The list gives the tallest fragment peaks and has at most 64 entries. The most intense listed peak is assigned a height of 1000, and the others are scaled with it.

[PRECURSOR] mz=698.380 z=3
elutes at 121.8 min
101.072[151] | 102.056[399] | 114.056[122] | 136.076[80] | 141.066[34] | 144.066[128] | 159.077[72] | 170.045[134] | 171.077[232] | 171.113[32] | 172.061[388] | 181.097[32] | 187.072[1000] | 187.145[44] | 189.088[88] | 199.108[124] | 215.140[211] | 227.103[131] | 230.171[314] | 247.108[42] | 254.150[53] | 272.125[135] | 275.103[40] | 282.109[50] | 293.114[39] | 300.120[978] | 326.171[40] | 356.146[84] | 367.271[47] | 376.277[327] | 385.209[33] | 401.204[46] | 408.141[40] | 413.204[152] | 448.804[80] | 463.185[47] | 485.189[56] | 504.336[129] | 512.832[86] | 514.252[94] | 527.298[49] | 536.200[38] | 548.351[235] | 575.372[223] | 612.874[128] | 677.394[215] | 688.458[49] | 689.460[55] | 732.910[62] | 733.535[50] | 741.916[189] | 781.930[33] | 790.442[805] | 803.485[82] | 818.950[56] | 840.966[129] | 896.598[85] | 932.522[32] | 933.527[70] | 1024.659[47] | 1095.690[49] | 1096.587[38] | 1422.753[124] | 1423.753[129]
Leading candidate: [Acetyl]-AGELTPEEEAQYK[TMT6plex]K[TMT6plex] - 0.99
Modified residues: acetylation on the N-terminus, a TMT 6/10/11-plex tag on K13 and a TMT 6/10/11-plex tag on K14 | Calculated monoisotopic mass: 2092.1094 Da | Bond coverage: 13 of 13
Explained peaks:
187.072,internal-GE
300.120,b3
790.442,y9 2+
102.056,immonium E
376.277,y1
230.171,whole tag
548.351,y5 2+
171.077,b2
677.394,y7 2+
215.140,internal-LT
741.916,y8 2+
413.204,b4
101.072,immonium Q
272.125,a3
227.103,internal-PE
840.966,y10 2+
612.874,y6 2+
199.108,internal-TP
114.056,b1
514.252,b5
512.832,y4 2+
896.598,y3
356.146,internal-PEE
136.076,immonium Y
448.804,y3 2+
159.077,internal-GE-CO
732.910,y8-H2O 2+
485.189,internal-PEEE
733.535,y2
282.109,b3-H2O
1095.690,y5
367.271,y2 2+
1024.659,y4
401.204,internal-GELT
187.145,internal-LT-CO
385.209,a4
781.930,y9-NH3 2+
171.113,internal-TP-CO
181.097,internal-TP-H2O

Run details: enzyme=trypsin. The peptides were measured on Q Exactive HF.